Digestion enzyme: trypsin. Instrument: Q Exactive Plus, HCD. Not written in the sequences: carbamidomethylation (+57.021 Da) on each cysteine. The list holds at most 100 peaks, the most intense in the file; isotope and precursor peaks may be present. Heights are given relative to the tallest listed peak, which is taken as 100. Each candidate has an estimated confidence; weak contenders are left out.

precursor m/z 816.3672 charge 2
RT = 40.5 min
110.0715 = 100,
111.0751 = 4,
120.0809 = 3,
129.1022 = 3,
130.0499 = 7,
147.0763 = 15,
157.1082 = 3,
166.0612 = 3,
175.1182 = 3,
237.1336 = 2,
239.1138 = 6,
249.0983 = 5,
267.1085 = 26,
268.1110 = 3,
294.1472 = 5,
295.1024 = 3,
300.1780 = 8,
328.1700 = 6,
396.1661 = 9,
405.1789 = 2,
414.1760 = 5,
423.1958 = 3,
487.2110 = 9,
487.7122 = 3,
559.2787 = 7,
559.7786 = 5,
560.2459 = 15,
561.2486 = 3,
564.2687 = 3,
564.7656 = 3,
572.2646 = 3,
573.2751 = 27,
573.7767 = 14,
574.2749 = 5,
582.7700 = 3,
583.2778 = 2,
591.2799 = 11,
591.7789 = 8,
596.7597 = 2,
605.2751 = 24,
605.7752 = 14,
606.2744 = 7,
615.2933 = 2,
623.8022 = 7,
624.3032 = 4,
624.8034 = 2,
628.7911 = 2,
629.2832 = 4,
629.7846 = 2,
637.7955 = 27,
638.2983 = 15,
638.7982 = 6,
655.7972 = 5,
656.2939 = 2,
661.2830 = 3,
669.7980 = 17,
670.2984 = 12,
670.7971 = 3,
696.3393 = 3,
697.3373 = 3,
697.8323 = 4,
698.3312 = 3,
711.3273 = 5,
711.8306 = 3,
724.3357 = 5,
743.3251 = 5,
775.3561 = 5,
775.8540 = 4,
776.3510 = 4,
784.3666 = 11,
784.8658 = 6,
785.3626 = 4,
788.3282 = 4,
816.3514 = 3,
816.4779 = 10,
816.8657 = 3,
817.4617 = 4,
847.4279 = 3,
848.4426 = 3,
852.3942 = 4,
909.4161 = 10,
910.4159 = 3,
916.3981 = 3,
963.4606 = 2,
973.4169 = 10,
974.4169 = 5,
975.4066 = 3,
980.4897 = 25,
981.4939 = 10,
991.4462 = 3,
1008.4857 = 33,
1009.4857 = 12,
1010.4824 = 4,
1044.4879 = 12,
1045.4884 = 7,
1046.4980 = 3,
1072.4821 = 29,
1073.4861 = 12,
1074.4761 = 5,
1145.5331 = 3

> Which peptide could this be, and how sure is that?
#1 RGNPM(ox)SEQGVHEFQ [secure, 99%]

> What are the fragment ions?
y(1) at 147.0763 | y(2) at 294.1472 | y(3) at 423.1958 | y(4) at 560.2459 | b(3) at 328.1700 | b(5) at 572.2646 | b(7) at 788.3282 | b(8) at 916.3981 | b(9) at 973.4169 | b(9)^2 at 487.2110 | b(10) at 1072.4821 | b(11)^2 at 605.2751 | b(12)^2 at 669.7980 | b(13)^2 at 743.3251 | y(1)-NH3 at 130.0499 | y(3)-H2O at 405.1789 | b(7)-CH4SO at 724.3357 | b(8)-CH4SO at 852.3942 | b(9)-CH4SO at 909.4161 | b(10)-CH4SO at 1008.4857 | b(11)-NH3^2 at 596.7597 | b(12)-NH3^2 at 661.2830 | a(3) at 300.1780 | a(10) at 1044.4879 | p-CH4SO^2 at 784.3666 | internal VH at 237.1336 | internal HE-CO at 239.1138 | internal HE-H2O at 249.0983 | internal HE at 267.1085 | internal HEF-H2O at 396.1661 | internal HEF at 414.1760 | imm. H at 110.0715 | imm. F at 120.0809 | imm. H iso1 at 111.0751 | internal HE iso1 at 268.1110 | b(9)^2 iso1 at 487.7122 | y(4) iso1 at 561.2486 | b(11)^2 iso1 at 605.7752 | b(11)^2 iso2 at 606.2744 | b(12)^2 iso1 at 670.2984 | b(12)^2 iso2 at 670.7971 | p-CH4SO^2 iso1 at 784.8658 | p-CH4SO^2 iso2 at 785.3626 | b(9)-CH4SO iso1 at 910.4159 | b(9) iso1 at 974.4169 | b(10)-CH4SO iso1 at 1009.4857 | b(10)-CH4SO iso2 at 1010.4824 | a(10) iso1 at 1045.4884 | a(10) iso2 at 1046.4980 | b(10) iso1 at 1073.4861

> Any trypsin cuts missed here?
1 missed: after R1.

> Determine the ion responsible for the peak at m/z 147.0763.
m/z 147.0763, ion y(1), the last residue (Q), charge 1+.